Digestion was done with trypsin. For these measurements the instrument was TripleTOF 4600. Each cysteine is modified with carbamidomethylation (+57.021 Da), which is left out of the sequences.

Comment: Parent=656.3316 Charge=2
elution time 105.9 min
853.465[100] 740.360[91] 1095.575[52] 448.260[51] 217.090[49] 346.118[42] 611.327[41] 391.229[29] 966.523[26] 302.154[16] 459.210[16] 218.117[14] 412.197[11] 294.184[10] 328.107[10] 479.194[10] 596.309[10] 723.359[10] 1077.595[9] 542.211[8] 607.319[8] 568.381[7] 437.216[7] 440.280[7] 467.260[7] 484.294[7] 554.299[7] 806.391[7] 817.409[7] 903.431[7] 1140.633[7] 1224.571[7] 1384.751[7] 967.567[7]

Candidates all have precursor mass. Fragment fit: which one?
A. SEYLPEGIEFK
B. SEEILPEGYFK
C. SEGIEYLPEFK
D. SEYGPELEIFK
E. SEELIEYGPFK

E, namely SEELIEYGPFK. The b and y ions that match come to 2 for A, 6 for B, 2 for C, 2 for D and 9 for E.

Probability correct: 99%
Annotation: [(294.184, "y2"), (391.229, "y3"), (448.260, "y4"), (611.327, "y5"), (740.360, "y6"), (966.523, "y8"), (1095.575, "y9"), (346.118, "b3"), (459.210, "b4"), (328.107, "b3-H2O")]